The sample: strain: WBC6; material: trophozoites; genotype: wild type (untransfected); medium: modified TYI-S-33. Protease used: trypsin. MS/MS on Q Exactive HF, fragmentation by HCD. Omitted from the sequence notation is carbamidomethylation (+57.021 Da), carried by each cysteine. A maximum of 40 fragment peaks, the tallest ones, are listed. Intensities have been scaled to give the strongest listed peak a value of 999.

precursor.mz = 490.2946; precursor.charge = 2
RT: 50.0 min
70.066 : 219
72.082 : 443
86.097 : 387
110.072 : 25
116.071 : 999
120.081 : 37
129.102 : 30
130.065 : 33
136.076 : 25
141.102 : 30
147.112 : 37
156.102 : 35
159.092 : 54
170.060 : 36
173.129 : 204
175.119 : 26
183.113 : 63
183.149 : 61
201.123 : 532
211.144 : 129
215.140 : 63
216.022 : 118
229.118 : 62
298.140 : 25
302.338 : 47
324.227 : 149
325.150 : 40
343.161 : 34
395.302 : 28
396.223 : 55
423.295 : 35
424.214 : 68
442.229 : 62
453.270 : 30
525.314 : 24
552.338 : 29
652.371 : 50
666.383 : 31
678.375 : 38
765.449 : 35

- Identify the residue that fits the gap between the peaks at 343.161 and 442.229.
  The spacing comes out at 99.068. That corresponds to valine (V), residue mass 99.068.

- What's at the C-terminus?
  That is proline (P).

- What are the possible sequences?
  EVGGVPLLVP 0.99

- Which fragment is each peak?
  70.066 P immonium, 72.082 V immonium, 86.097 L/I immonium, 116.071 y1, 183.149 PL-CO internal, 201.123 a2, 211.144 PL internal, 215.140 y2, 229.118 b2, 324.227 PLL internal, 325.150 b4-H2O, 343.161 b4, 423.295 y4-H2O, 424.214 b5-H2O, 442.229 b5, 652.371 b7, 765.449 b8

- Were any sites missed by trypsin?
  Zero.

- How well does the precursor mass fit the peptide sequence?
  A theoretical m/z of 490.2948 puts the error at -0.3 ppm.